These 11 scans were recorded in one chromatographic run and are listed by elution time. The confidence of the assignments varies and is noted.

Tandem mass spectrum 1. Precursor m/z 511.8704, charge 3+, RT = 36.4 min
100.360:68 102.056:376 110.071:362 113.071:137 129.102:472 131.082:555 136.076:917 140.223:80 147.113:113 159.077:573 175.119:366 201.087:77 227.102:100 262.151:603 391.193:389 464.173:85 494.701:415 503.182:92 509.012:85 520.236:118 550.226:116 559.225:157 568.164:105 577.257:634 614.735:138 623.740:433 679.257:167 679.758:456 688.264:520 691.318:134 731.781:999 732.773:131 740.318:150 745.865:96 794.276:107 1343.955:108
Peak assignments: 175.119 is y1 +R, 262.151 is y2 +S, 391.193 is y3 +E, 520.236 is y4 +E, 577.257 is y5 +G, 740.318 is y6 +Y, 494.701 is y8++ +PE(na), 559.225 is y9++ +E, 623.740 is y10++ +E, 688.264 is y11++ +E, 731.781 is y12++ +S, 159.077 is b2 +AS, 794.276 is b7, 550.226 is y9-H2O++, 614.735 is y10-H2O++, 679.257 is y11-H2O++, 679.758 is y11-NH3++, 131.082 is a2, 227.102 is int EP, 102.056 is immonium E, 136.076 is immonium Y
Leading candidate: ASEEEPEYGEESR with a sodium ion in place of a proton (+21.982 Da) (unlocalised) [very likely, 90%]
Protein's organism: Mus musculus

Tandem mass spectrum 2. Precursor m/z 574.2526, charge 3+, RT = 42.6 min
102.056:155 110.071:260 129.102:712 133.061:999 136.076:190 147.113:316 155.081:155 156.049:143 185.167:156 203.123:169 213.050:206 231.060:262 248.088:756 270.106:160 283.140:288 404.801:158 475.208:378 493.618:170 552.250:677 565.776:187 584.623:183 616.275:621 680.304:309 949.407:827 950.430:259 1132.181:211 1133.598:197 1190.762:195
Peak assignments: 133.061 is y1 +N, 248.088 is y2 +D, 552.250 is b4, 680.304 is b6 +GA, 949.407 is b9 +PGD, 475.208 is b9++, 616.275 is b13++, 231.060 is y2-NH3, 155.081 is int PG, 270.106 is int PGD, 283.140 is int GAPG, 102.056 is immonium E, 110.071 is immonium H
Leading candidate: HREEGAPGDPGAGLEDN [very likely, 90%]

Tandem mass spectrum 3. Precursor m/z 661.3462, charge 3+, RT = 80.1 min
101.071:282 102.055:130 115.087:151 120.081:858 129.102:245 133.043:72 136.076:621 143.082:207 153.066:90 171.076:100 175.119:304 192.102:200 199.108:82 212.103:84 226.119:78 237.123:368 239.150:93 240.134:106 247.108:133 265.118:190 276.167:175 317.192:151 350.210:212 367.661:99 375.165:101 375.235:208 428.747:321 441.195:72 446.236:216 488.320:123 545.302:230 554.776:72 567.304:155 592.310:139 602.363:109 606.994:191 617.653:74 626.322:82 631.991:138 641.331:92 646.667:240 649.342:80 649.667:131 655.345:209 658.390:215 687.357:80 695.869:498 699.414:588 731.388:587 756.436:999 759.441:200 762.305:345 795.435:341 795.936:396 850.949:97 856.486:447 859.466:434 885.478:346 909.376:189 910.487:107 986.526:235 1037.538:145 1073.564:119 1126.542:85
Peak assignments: -
Leading candidate: no peptide assigned

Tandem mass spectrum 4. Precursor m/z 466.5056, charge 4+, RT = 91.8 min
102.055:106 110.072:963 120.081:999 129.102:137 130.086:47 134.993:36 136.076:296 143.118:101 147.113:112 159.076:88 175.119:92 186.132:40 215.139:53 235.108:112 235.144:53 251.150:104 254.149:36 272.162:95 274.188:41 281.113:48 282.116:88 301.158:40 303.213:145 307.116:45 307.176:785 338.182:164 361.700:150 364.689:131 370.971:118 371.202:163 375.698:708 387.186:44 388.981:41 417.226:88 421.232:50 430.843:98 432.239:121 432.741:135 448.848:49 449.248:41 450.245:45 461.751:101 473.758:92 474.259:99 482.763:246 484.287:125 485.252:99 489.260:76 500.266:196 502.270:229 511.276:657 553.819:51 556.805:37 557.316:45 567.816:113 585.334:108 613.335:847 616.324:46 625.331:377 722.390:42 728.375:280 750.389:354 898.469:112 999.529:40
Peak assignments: 147.113 is y1 +K, 303.213 is y2 +R, 307.176 is y4++ +FY, 728.375 is y5 +D, 364.689 is y5++, 421.232 is y6++ +L, 999.529 is y8 +TG, 500.266 is y8++, 556.805 is y9++ +L, 371.202 is b3 +VRD, 484.287 is b4 +I, 613.335 is b5 +E, 750.389 is b6 +H, 375.698 is b6++, 432.239 is b7++ +L, 482.763 is b8++ +T, 511.276 is b9++ +G, 567.816 is b10++ +L, 625.331 is b11++ +D, 417.226 is b11+++, 129.102 is y1-H2O, 130.086 is y1-NH3, 449.248 is y3-NH3, 120.081 is b2-NH3++, 473.758 is b8-H2O++, 502.270 is b9-H2O++, 616.324 is b11-H2O++, 585.334 is a5, 722.390 is a6, 461.751 is precursor-H2O++++, 159.076 is int TG, 215.139 is int LT, 251.150 is int HL, 254.149 is int LTG-H2O, 272.162 is int LTG, 387.186 is int TGLD, 102.055 is immonium E, 110.072 is immonium H, 136.076 is immonium Y, 432.741 is b7++ isotope, 474.259 is b8-H2O++ isotope
Leading candidate: VRDIEHLTGLDFYRK at M+1 [near certain, 99%]
Protein's organism: Mus musculus

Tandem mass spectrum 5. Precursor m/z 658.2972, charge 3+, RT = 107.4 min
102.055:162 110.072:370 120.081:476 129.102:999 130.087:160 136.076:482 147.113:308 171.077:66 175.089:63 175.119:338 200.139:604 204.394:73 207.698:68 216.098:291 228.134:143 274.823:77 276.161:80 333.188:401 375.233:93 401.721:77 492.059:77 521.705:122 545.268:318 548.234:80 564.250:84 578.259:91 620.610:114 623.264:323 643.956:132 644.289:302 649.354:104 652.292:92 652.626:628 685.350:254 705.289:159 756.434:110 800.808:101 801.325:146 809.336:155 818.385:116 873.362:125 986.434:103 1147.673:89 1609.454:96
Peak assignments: 175.119 is y1 +R, 333.188 is y3 +GT, 545.268 is y5 +PD, 705.289 is y6 +C(cam), 818.385 is y7 +L, 623.264 is y10++ +FE(ca)L, 809.336 is y13++ +QED, 873.362 is y14++ +K, 228.134 is b2 +NL, 521.705 is b8++, 578.259 is b9++ +L, 216.098 is y4-NH3++, 800.808 is y13-NH3++, 200.139 is a2, 652.292 is precursor-H2O+++, 652.626 is precursor-NH3+++, 102.055 is immonium E, 120.081 is immonium F
Leading candidate: NLKQEDFELLC(cam)PDGTR plus a calcium ion in place of two protons (+37.947 Da), site not determined [very likely, 90%]

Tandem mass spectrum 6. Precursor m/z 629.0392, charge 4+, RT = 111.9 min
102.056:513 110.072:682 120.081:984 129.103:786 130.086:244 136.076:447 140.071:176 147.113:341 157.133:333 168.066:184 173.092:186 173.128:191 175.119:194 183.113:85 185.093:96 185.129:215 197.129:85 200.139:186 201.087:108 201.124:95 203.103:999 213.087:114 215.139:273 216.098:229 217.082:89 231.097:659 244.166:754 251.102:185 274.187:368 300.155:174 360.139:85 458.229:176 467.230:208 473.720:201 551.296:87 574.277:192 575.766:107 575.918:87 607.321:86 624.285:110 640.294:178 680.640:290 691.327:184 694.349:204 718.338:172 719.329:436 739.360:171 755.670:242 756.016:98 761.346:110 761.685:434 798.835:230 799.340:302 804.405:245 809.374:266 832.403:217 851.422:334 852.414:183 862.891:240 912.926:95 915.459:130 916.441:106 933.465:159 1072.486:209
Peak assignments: 175.119 is y1 +R, 274.187 is y2 +V, 607.321 is y5 +GFE, 694.349 is y6 +S, 809.374 is y7 +D, 473.720 is y8++ +H, 575.766 is y10++ +FG, 640.294 is y11++ +E, 798.835 is y14++ +MDA, 862.891 is y15++ +K, 680.640 is y18+++ +SEV, 718.338 is y19+++ +I, 761.346 is y20+++ +E, 231.097 is b2 +TE, 360.139 is b3 +E, 213.087 is b2-H2O, 203.103 is a2, 624.285 is precursor-H2O++++, 102.056 is immonium E, 110.072 is immonium H, 120.081 is immonium F, 761.685 is y20+++ isotope, 799.340 is y14++ isotope
Leading candidate: TEEISEVKMDAEFGHDSGFEVR at M+1 [near certain, 99%]
Protein's organism: Mus musculus

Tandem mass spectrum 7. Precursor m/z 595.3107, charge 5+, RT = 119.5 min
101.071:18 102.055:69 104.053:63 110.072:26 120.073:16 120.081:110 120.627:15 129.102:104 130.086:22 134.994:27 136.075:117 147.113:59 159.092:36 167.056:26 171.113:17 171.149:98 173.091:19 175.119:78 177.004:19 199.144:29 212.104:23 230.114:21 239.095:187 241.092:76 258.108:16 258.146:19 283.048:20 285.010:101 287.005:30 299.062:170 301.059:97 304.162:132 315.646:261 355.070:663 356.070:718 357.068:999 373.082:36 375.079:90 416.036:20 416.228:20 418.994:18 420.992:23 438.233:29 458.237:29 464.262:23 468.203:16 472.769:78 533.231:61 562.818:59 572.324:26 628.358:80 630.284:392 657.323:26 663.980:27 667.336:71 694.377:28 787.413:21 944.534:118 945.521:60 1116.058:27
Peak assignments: 175.119 is y1 +R, 304.162 is y2 +E, 533.231 is y4 +ND, 630.284 is y5 +P, 315.646 is y5++, 416.228 is b7++, 944.534 is b8 +I, 472.769 is b8++, 628.358 is b11++ +PTI, 562.818 is b10-H2O++, 102.055 is immonium E, 104.053 is immonium M, 110.072 is immonium H, 159.092 is immonium W
Leading candidate: VKHDHTLIPTIMWLKDNGELPNDER at M+1 [very likely, 85%]
Protein's organism: Mus musculus

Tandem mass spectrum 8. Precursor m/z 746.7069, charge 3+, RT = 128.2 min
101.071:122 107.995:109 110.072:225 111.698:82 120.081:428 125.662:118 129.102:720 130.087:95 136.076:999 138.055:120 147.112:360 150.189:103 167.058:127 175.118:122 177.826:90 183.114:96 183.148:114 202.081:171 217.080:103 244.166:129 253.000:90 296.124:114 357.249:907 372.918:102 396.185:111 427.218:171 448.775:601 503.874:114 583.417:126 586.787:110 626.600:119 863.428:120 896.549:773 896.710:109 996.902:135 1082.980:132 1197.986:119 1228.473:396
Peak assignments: 147.112 is y1 +K, 357.249 is y3 +PL, 583.417 is y5 +LI, 896.549 is y8 +PSE, 448.775 is y8++, 202.081 is b2 +NS, 1228.473 is b11, 129.102 is y1-H2O, 130.087 is y1-NH3, 217.080 is int SE, 427.218 is int IPSE, 136.076 is immonium Y
Leading candidate: NSYSGMKSEEDIPSELIPLK at M+1 [very likely, 90%]
Protein's organism: Mus musculus

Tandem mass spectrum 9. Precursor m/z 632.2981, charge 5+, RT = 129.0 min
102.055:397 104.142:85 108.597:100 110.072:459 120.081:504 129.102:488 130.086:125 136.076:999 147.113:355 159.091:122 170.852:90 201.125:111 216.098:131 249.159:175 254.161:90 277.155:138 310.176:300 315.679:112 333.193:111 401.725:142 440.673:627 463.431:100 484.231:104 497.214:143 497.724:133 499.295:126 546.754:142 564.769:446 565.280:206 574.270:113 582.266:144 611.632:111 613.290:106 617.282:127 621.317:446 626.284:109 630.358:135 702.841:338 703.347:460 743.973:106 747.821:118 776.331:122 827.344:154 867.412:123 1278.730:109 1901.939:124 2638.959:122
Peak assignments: 147.113 is y1 +K, 333.193 is y2 +W, 564.769 is y10++, 621.317 is y11++ +I, 702.841 is y12++ +Y, 440.673 is b7++, 497.214 is b8++ +I, 546.754 is b9++ +V, 582.266 is b10++ +A, 747.821 is b13++ +SED, 776.331 is b14++ +G, 129.102 is y1-H2O, 130.086 is y1-NH3, 201.125 is int TV, 216.098 is int TN, 249.159 is int YI-CO, 277.155 is int YI, 102.055 is immonium E, 110.072 is immonium H, 120.081 is immonium F, 136.076 is immonium Y, 159.091 is immonium W, 703.347 is y12++ isotope
Leading candidate: HFDMPHDIVASEDGTVYIGDAHTNTVWK at M+2 [very likely, 90%]
Protein's organism: Mus musculus

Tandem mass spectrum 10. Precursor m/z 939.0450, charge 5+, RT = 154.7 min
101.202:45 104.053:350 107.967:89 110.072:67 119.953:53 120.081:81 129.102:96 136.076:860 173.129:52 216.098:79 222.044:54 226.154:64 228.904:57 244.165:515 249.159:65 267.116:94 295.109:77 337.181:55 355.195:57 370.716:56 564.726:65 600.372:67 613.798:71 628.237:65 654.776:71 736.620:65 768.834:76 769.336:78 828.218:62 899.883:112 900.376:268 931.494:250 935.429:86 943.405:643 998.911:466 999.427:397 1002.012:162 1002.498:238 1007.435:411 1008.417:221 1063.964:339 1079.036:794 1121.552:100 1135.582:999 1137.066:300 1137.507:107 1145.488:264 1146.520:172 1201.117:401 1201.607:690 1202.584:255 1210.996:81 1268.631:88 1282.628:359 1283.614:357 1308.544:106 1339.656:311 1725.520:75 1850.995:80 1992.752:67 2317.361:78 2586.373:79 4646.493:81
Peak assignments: 244.165 is y2 +PK, 600.372 is y5 +KVE, 1308.544 is y11, 654.776 is y11++, 768.834 is y13++ +DL, 899.883 is y15++ +DF, 943.405 is y16++ +S, 1007.435 is y17++ +Q, 1063.964 is y18++ +L, 1145.488 is y19++ +Y, 216.098 is b2 +TN, 931.494 is b8, 1002.012 is b17++, 1079.036 is b19++ +PG, 1135.582 is b20++ +I, 1201.117 is b21++ +M, 1282.628 is b22++ +Y, 129.102 is y1-H2O, 226.154 is y2-H2O, 355.195 is y3-H2O, 998.911 is y17-NH3++, 1268.631 is b11-H2O, 935.429 is precursor-NH3^5, 267.116 is int MY-CO, 295.109 is int MY, 104.053 is immonium M, 120.081 is immonium F, 136.076 is immonium Y, 769.336 is y13++ isotope
Leading candidate: TNTFRPTLPEEVSRPNYPGIMYLQSDFDLGC(cam)TC(cam)DDKVEPK at M+1 [very likely, 90%]
Protein's organism: Mus musculus

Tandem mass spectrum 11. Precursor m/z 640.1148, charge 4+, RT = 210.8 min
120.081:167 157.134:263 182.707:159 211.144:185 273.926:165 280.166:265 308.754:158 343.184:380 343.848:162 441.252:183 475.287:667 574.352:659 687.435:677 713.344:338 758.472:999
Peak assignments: 475.287 is y5, 574.352 is y6 +V, 687.435 is y7 +L, 758.472 is y8 +A, 211.144 is int PL, 120.081 is immonium F
Leading candidate: NQDKNIVFSPLSISAALALVSLGAK at M+1 [toss-up, 55%]

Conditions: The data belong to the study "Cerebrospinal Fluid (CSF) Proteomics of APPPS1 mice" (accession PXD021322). The specimen is from Mus musculus. The study explores proteome changes in the cerebrospinal fluid of APPPS1 transgenic mice, a model of β-amyloidosis, across age and disease. The aim is to relate cerebrospinal fluid protein changes to disease-state microglia signatures. Sample details: material: cerebrospinal fluid; time: adult. Digestion enzyme: trypsin. Fragmentation was carried out by HCD, with Q Exactive as the instrument.